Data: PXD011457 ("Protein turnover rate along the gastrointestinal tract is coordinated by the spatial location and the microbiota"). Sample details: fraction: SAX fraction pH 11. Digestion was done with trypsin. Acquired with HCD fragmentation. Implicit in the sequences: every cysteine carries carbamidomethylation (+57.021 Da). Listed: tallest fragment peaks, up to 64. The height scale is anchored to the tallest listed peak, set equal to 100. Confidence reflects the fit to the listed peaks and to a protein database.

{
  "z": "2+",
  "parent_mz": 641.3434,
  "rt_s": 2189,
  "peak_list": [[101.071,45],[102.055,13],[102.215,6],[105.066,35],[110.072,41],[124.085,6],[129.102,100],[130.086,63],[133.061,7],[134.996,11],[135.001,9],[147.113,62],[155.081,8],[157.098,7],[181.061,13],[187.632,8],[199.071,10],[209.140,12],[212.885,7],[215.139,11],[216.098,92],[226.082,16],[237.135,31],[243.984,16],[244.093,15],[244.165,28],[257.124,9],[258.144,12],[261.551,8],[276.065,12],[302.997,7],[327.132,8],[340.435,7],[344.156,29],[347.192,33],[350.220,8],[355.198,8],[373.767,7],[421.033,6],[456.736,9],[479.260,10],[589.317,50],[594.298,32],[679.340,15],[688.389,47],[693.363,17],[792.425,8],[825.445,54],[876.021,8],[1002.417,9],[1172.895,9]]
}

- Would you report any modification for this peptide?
  No.

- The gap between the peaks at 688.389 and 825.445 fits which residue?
  That is a gap of 137.056, so it matches histidine (H) (residue mass 137.059).

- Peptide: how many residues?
  Residues: 11.

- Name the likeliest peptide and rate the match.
  SQQLHVLEAEK 99%

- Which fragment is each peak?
  y1-H2O+ = 129.10, b2+ = 216.10, y1-NH3+ = 130.09, y1+ = 147.11, y7+ = 825.45, y5+ = 589.32, y6+ = 688.39, Q immonium = 101.07, H immonium = 110.07, y3+ = 347.19, b5+ = 594.30, int HV = 237.14, b3+ = 344.16, b6+ = 693.36, E immonium = 102.06, int HV-CO = 209.14, y2-H2O+ = 258.14, int HVLE = 479.26, b2-NH3+ = 199.07, int QQ = 257.12, b3-NH3+ = 327.13, int LHV = 350.22